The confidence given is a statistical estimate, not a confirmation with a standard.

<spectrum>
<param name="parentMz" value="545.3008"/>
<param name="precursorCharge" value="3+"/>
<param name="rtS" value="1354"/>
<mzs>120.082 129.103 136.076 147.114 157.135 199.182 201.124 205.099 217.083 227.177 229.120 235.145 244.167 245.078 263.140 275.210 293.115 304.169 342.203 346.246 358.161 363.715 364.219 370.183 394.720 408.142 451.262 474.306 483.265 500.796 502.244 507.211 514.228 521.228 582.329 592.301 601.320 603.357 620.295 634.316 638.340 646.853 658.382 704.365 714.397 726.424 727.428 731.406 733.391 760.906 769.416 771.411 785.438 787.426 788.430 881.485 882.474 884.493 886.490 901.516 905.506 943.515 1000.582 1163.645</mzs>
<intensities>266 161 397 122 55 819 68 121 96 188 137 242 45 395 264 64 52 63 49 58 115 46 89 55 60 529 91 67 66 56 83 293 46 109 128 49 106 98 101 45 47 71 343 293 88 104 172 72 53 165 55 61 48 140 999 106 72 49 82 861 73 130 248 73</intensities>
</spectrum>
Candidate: LLDEYVIGQEQAKK [0.99]
Mods: none
Formula: C73H120N18O24
Calculated monoisotopic mass: 1632.8723 Da
Explained intensity: 73%
Bonds covered: 12 of 13
Residues whose order the peaks leave open: Q9-E10
Peak assignments: {"129.10": "y1-18", "136.08": "immonium Y", "147.11": "y1", "199.18": "a2", "201.12": "int LD-28", "217.08": "int DE-28", "227.18": "b2", "229.12": "int LD", "235.15": "int YV-28", "245.08": "int DE", "263.14": "int YV", "275.21": "y2", "293.12": "int EY", "342.20": "b3", "346.25": "y3", "358.16": "int LDE", "394.72": "y7^2", "408.14": "int DEY", "451.26": "y8^2", "474.31": "y4", "500.80": "y9^2", "507.21": "int DEYV", "521.23": "int LDEY", "582.33": "y10^2", "634.32": "b5", "638.34": "y11-17^2", "646.85": "y11^2", "704.37": "y12^2", "731.41": "y6", "760.91": "y13^2", "771.41": "y7-17", "788.43": "y7", "884.49": "y8-17", "901.52": "y8", "1000.58": "y9", "1163.65": "y10"}

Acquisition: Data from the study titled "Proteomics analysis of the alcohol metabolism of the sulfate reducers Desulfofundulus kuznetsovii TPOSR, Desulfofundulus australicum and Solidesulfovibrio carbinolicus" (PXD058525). Recorded for this sample: material: cells; genotype: wild type; treatment: electron donor: ethanol; dose: 20 mM; medium: sulfate basal medium with cobalt and vitamin B12; time: mid-exponential phase. Digestion: trypsin. Mass spectrometer: Orbitrap Exploris 480. Fragmentation method: HCD.